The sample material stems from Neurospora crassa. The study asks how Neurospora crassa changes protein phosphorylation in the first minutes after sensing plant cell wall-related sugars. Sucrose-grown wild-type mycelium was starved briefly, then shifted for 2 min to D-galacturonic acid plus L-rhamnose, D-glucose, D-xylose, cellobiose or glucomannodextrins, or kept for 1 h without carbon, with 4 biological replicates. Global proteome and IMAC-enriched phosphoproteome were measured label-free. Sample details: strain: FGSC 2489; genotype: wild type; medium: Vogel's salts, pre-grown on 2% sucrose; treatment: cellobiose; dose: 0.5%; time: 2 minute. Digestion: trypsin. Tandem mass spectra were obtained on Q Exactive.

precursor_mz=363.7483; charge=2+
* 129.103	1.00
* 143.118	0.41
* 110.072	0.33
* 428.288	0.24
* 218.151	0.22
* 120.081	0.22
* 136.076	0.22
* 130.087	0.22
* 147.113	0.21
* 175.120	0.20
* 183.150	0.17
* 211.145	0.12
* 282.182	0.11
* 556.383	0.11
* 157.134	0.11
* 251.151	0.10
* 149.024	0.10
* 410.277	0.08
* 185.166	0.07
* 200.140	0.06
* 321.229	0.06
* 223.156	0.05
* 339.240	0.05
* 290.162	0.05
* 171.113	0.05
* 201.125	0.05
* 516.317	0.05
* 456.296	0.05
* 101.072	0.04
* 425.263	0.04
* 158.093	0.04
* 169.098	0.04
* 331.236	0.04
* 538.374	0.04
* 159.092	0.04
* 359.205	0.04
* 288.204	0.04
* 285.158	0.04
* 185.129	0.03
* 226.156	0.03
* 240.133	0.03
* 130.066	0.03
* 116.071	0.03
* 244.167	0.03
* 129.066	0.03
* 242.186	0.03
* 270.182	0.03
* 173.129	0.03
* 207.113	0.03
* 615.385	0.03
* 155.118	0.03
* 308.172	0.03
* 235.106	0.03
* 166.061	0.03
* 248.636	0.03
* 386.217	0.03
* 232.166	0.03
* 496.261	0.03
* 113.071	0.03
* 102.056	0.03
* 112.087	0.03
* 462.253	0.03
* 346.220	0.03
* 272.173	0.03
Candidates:
1. KLPGLAK	likely
Measured neutral mass: 725.482 Da
Annotation: 129.103 y1-H2O; 130.087 y1-NH3; 147.113 y1; 200.140 y2-H2O; 201.125 y2-NH3; 218.151 y2; 242.186 b2; 282.182 b6-NH3++; 321.229 b3-H2O; 331.236 y3; 339.240 b3